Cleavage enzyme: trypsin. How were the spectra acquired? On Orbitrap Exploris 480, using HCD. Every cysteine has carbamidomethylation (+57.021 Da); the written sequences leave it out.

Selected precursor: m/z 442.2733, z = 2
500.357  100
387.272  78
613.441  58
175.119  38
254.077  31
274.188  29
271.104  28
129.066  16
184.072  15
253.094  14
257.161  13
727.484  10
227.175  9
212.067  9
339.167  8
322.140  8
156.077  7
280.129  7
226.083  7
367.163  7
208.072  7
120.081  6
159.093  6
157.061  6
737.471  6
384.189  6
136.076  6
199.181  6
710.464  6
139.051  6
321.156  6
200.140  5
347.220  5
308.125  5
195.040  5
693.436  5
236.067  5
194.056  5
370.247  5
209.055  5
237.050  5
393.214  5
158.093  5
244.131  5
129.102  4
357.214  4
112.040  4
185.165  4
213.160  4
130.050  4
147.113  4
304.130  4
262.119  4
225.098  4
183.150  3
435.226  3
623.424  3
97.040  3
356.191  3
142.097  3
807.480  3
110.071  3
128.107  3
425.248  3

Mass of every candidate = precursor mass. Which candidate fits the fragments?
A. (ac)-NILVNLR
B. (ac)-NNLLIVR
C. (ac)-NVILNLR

(ac)-NNLLIVR, labeled B. The b and y ions that match come to 3 for A, 9 for B and 3 for C.

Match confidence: 85%
Interpreted peaks:
129.066	a1+
157.061	b1+
158.093	y1-NH3+
175.119	y1+
185.165	internal IV-CO
199.181	internal LL-CO
213.160	internal IV
227.175	internal LL
253.094	b2-H2O+
254.077	b2-NH3+
257.161	y2-NH3+
271.104	b2+
274.188	y2+
356.191	a3+
367.163	b3-NH3+
370.247	y3-NH3+
384.189	b3+
387.272	y3+
500.357	y4+
613.441	y5+
710.464	y6-NH3+
727.484	y6+